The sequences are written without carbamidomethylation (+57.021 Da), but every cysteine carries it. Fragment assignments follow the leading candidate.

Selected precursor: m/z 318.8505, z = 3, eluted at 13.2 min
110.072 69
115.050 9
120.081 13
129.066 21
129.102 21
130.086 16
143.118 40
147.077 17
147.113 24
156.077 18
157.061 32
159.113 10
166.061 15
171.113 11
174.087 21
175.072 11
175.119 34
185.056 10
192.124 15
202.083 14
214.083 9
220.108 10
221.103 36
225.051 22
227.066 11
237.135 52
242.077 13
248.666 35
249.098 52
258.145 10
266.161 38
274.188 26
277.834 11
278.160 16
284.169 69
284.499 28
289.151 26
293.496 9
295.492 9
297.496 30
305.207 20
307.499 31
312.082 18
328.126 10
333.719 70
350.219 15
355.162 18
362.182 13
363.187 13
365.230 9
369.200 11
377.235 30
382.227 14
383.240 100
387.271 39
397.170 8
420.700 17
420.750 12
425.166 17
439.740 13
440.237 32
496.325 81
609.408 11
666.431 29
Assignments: y1 +K at 147.113 | y2 +H at 284.169 | y3 +V at 383.240 | y3²⁺ at 192.124 | y4 +I at 496.325 | y4²⁺ at 248.666 | y5 +L at 609.408 | y5²⁺ at 305.207 | y6 +G at 666.431 | y6²⁺ at 333.719 | y7²⁺ +S at 377.235 | y8²⁺ +S at 420.750 | b2 +NS at 202.083 | y1-H2O at 129.102 | y1-NH3 at 130.086 | y2-H2O at 266.161 | y3-H2O at 365.230 | b2-NH3 at 185.056 | b4-H2O at 328.126 | a2 at 174.087 | internal GL-CO at 143.118 | internal SS-CO at 147.077 | internal SS-H2O at 157.061 | internal GL at 171.113 | internal SS at 175.072 | internal VH at 237.135 | internal SGL at 258.145 | internal IVH at 350.219 | imm H at 110.072
Leading candidate: NSSGLIVHK
How sure: 99%
PTMs: none
Theoretical neutral mass: 953.5294 Da
Error: +0.3 ppm
Backbone bonds with an ion: 8 of 8
Species: Homo sapiens
Stretches of unproven order: none

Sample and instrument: The sample was sourced from Homo sapiens. The sample: strain: U2OS; material: cells; method: Q Exactive HF; fraction: F3. Digestion of the proteins employed trypsin. Spectra were acquired by HCD fragmentation.